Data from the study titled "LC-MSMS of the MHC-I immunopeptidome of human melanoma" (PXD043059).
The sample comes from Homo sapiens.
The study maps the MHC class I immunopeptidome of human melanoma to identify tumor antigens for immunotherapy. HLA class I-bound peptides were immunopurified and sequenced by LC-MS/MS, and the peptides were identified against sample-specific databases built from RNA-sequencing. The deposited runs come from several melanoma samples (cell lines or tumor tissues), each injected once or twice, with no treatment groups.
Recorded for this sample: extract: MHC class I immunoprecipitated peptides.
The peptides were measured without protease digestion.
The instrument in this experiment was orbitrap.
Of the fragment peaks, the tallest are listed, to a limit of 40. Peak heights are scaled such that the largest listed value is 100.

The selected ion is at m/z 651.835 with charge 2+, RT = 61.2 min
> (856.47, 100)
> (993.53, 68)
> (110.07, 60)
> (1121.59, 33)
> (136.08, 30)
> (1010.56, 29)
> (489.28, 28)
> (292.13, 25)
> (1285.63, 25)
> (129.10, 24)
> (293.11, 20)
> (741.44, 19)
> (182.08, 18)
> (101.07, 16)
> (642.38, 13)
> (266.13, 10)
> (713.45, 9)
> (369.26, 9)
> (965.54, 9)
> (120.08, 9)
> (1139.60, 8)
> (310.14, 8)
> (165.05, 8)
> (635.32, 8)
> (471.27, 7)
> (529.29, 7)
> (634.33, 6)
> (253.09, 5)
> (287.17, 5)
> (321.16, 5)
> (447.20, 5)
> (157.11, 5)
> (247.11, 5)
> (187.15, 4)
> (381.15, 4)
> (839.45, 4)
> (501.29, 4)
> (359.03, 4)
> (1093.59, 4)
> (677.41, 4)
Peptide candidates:
1. RSWVLVDHQY - almost certain
Chemical formula: C60H87N17O16; Explained intensity: 71%; Bond coverage: 6 of 9; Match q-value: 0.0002; From protein: Tubulin--tyrosine ligase (TTL, Q8NG68); Measured neutral mass: 1301.655 Da
Ions assigned:
- 182.08: y1
- 310.14: y2
- 447.20: y3
- 529.29: b4
- 642.38: b5
- 741.44: b6
- 856.47: b7
- 993.53: b8
- 1121.59: b9
- 292.13: y2-H2O
- 293.11: y2-NH3
- 839.45: b7-NH3
- 501.29: a4
- 713.45: a6
- 965.54: a8
- 1093.59: a9
- 253.09: int DH
- 266.13: int HQ
- 381.15: int DHQ
- 101.07: immonium Q
- 110.07: immonium H
- 136.08: immonium Y